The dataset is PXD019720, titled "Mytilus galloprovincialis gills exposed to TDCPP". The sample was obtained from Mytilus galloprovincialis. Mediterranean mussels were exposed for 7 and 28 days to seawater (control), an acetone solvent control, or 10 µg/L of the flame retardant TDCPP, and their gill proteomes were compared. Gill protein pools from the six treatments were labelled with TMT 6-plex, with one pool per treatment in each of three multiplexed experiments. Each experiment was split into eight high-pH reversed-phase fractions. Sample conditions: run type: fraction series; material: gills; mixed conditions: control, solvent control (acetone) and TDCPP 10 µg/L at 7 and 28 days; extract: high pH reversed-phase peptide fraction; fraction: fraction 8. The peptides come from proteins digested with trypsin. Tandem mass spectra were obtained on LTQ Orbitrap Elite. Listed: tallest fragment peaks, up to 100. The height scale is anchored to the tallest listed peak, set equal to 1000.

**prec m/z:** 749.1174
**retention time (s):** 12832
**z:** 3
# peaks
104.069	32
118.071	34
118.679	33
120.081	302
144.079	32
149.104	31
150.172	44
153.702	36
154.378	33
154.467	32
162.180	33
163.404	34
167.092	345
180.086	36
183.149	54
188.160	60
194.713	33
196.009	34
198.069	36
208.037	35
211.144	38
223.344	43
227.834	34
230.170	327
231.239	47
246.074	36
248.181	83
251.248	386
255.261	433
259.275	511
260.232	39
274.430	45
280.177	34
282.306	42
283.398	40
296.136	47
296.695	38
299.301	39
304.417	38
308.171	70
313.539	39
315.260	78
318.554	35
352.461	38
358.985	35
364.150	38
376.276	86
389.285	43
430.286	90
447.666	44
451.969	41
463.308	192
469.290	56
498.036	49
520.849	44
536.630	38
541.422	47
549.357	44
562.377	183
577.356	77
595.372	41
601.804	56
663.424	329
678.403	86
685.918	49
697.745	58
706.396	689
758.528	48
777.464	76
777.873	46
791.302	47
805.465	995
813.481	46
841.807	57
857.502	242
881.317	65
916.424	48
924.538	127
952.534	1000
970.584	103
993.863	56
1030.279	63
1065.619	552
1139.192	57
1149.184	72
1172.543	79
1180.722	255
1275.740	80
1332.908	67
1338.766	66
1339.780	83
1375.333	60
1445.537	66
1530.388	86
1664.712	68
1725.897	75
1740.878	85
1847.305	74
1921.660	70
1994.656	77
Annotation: y(1) 376.276; y(2) 463.308; y(3) 562.377; y(4) 663.424; y(5) 857.502; y(6) 970.584; y(8) 1180.722; b(2) 430.286; b(3) 577.356; b(4) 706.396; b(5) 805.465; b(6) 952.534; b(7) 1065.619; a(1) 315.260; a(3) 549.357; a(4) 678.403; a(6) 924.538; internal LP-CO 183.149; internal LP 211.144; internal LH[+57.0215]-CO 280.177; internal H[+57.0215]T 296.136; internal LH[+57.0215] 308.171; internal SFE 364.150; immonium F 120.081; intact tag 230.170
First choice: [+229.1629]-ISFEVFLPILH[+57.0215]TVSK[+229.1629]
Match confidence: high, 90%
Molecular formula: C102[13C]8H175N21[15N]2O26 | Intensity explained: 54% | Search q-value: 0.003 | Measured neutral mass: 2244.330 Da